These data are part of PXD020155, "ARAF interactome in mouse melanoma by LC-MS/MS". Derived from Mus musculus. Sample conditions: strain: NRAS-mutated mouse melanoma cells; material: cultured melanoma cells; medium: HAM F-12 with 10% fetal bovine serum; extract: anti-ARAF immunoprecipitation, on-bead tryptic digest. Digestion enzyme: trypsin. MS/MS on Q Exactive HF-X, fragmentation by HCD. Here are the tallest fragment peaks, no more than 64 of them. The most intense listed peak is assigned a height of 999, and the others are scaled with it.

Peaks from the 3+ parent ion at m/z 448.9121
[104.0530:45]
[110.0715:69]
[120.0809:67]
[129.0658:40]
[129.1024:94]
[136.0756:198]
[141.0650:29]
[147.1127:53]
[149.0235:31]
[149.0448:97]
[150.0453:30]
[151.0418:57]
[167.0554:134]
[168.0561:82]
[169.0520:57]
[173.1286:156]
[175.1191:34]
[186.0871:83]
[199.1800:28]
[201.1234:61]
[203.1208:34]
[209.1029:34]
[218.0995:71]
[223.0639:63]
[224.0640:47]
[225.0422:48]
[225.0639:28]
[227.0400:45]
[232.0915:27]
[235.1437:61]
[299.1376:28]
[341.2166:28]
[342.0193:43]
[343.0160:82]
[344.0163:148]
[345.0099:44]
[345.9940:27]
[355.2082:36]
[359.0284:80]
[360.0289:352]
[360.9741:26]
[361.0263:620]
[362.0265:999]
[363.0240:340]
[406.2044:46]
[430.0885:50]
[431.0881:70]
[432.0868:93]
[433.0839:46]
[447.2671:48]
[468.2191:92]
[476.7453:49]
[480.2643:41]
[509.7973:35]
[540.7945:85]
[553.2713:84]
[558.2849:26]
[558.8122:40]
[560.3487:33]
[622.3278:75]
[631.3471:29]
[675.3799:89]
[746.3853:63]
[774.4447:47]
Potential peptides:
  GQSLNAVDISKGR [probable, 90%]
PTMs: none
Elemental formula: C55H97N19O20
Monoisotopic mass: 1343.7157 Da
Cleavages seen: 7 of 12
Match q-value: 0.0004
Taxon: Mus musculus
Observed mass: 1343.714 Da
Order not fixed by the main ion series: G1-Q2, S3-L4, N5-A6, S10-G12
Fragment ions: {"175.1191": "y1", "186.0871": "b2", "447.2671": "y4", "480.2643": "y9^2", "553.2713": "b6-H2O", "560.3487": "y5", "675.3799": "y6", "774.4447": "y7"}